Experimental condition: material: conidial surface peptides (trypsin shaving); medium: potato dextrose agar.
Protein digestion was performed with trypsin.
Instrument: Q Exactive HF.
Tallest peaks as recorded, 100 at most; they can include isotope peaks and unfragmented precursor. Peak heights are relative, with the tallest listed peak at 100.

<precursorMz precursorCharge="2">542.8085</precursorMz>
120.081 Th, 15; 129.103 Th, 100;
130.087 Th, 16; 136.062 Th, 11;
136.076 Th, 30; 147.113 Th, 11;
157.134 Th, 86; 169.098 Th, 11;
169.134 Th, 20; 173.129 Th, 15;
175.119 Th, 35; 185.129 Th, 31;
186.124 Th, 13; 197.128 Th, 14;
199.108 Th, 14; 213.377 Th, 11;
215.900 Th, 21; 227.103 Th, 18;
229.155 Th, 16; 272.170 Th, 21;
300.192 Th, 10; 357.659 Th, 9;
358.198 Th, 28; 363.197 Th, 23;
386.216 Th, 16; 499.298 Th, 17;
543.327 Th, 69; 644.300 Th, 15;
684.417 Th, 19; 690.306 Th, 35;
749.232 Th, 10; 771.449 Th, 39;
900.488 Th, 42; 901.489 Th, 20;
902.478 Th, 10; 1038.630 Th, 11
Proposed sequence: AIESGKINPR - 99%
Mods: none
Formula: C46H81N15O15
Bond coverage: 7 of 9
Precursor neutral mass: 1083.602 Da
What each peak is: 157.134 a_2, 175.119 y_1, 185.129 b_2, 272.170 y_2, 386.216 y_3, 499.298 y_4, 684.417 y_6, 771.449 y_7, 900.488 y_8, 901.489 y_8 M+1